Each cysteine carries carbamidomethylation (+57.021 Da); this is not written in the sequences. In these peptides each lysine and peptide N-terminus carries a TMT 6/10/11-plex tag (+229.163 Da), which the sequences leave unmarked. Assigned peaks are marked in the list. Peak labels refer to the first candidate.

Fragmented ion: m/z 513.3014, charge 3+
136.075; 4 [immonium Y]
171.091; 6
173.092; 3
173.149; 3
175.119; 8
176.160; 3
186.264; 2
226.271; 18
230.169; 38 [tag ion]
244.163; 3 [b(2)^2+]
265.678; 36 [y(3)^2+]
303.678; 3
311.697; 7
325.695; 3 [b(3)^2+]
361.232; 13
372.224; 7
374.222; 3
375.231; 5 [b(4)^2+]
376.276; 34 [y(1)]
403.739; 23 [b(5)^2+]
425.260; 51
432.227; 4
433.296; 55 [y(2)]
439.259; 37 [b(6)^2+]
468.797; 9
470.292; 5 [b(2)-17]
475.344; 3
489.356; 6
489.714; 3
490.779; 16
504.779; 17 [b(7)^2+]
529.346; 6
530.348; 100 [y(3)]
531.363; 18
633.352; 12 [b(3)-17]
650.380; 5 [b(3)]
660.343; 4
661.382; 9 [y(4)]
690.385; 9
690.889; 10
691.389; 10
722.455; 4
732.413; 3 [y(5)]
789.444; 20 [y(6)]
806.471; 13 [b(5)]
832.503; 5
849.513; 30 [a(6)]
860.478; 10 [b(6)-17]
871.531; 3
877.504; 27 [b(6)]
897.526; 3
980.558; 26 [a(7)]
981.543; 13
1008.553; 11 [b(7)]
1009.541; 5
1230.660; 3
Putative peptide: RTYVGAMPGK
P(correct): 0.99
Chemical formula: C63[13C]8H118N16[15N]2O17S; Monoisotopic mass: 1536.8852 Da; Error: -1.8 ppm; Matched intensity: 67%; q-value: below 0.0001; Organism: Homo sapiens

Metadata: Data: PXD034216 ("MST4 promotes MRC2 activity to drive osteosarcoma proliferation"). The sample analysed here came from Homo sapiens. Recorded for this sample: strain: SaOS-2; material: osteosarcoma cells; tmt mix: MST4 overexpression and empty vector control, three replicates each. The proteins underwent trypsin digestion. Spectra from Orbitrap Fusion, fragmentation method HCD.